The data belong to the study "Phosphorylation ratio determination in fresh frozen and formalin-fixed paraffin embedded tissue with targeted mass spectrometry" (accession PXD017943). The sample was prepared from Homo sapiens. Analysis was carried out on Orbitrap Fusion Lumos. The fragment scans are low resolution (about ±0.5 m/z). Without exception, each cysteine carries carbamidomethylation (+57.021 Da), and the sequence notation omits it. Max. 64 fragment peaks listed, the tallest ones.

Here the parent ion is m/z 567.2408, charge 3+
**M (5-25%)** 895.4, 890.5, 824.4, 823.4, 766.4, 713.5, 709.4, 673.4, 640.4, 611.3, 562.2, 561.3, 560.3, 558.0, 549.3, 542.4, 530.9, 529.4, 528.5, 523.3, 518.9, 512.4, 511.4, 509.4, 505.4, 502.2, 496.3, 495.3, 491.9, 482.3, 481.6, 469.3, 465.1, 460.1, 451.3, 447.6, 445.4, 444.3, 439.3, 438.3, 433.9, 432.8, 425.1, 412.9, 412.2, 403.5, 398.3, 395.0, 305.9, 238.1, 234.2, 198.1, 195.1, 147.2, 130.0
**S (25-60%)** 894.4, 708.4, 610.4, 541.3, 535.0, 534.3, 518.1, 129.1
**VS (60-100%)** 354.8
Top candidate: KPGNNEGS(ph)GAPS(ph)PLSK
Conf.: near certain, 99%
Molecular formula: C64H108N20O30P2; From protein: Clathrin coat assembly protein AP180 (SNAP91, O60641); Residues: 289-304; Measured neutral mass: 1698.701 Da; Order not fixed by the main ion series: K1-N5, G9-A10, P11-S12, P13-L14
Peak assignments:
- y1, 147.2
- y2, 234.2
- y4, 444.3
- y6, 708.4
- y6(2+), 354.8
- y9(2+), 502.2
- y10(2+), 530.9
- b5, 511.4
- b6, 640.4
- b8(2+), 432.8
- y1-H2O, 129.1
- y6-H3PO4, 610.4
- y6-H3PO4(2+), 305.9
- b8-H3PO4, 766.4
- b9-H3PO4, 823.4
- b9-H3PO4(2+), 412.2
- b10-H3PO4, 894.4
- a2, 198.1
- precursor-H3PO4(3+), 534.3
- precursor-H2O(3+), 561.3
- b9-H3PO4+i, 824.4
- b10-H3PO4+i, 895.4